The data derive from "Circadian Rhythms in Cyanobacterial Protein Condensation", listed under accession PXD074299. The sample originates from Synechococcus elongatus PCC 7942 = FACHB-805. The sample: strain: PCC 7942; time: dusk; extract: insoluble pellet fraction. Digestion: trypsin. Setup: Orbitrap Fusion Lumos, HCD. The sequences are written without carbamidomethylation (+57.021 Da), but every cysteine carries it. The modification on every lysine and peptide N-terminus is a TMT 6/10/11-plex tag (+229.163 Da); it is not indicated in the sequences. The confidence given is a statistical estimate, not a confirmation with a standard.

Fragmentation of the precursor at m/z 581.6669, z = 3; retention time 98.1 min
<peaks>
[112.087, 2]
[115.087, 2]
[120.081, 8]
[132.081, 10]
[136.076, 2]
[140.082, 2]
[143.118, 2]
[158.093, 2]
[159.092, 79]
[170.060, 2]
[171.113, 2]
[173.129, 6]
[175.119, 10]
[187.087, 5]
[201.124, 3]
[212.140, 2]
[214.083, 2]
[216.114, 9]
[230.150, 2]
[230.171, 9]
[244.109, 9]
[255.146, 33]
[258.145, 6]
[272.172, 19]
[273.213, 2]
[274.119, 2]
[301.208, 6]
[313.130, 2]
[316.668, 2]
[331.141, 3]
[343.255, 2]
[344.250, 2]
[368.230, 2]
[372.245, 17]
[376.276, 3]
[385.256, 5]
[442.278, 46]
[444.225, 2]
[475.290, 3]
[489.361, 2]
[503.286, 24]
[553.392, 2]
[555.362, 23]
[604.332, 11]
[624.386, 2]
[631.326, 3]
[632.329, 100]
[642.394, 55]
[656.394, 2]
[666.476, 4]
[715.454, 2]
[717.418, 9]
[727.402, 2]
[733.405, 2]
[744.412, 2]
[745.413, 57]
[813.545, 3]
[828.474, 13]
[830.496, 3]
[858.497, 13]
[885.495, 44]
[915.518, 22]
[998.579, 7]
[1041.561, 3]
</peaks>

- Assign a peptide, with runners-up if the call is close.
  AAMELLGWSIGLPR
Estimated confidence: 99%

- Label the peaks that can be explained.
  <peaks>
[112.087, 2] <Imm-R-NH3>
[115.087, 2] <?>
[120.081, 8] <?>
[132.081, 10] <?>
[136.076, 2] <?>
[140.082, 2] <?>
[143.118, 2] <internal-LG-CO>
[158.093, 2] <y1-NH3>
[159.092, 79] <Imm-W>
[170.060, 2] <?>
[171.113, 2] <internal-LG>
[173.129, 6] <internal-SI-CO>
[175.119, 10] <y1>
[187.087, 5] <?>
[201.124, 3] <internal-SI>
[212.140, 2] <?>
[214.083, 2] <?>
[216.114, 9] <internal-GW-CO>
[230.150, 2] <?>
[230.171, 9] <cleaved tag>
[244.109, 9] <internal-GW>
[255.146, 33] <y2-NH3>
[258.145, 6] <internal-SIG>
[272.172, 19] <y2>
[273.213, 2] <a1>
[274.119, 2] <internal-WS>
[301.208, 6] <b1>
[313.130, 2] <internal-GWS-H2O>
[316.668, 2] <?>
[331.141, 3] <internal-GWS>
[343.255, 2] <?>
[344.250, 2] <a2>
[368.230, 2] <y3-NH3>
[372.245, 17] <b2>
[376.276, 3] <?>
[385.256, 5] <y3>
[442.278, 46] <y4>
[444.225, 2] <internal-LGWS>
[475.290, 3] <a3>
[489.361, 2] <?>
[503.286, 24] <b3>
[553.392, 2] <?>
[555.362, 23] <y5>
[604.332, 11] <a4>
[624.386, 2] <y6-H2O>
[631.326, 3] <?>
[632.329, 100] <b4>
[642.394, 55] <y6>
[656.394, 2] <?>
[666.476, 4] <?>
[715.454, 2] <?>
[717.418, 9] <a5>
[727.402, 2] <b5-H2O>
[733.405, 2] <?>
[744.412, 2] <?>
[745.413, 57] <b5>
[813.545, 3] <?>
[828.474, 13] <y7>
[830.496, 3] <a6>
[858.497, 13] <b6>
[885.495, 44] <y8>
[915.518, 22] <b7>
[998.579, 7] <y9>
[1041.561, 3] <?>
</peaks>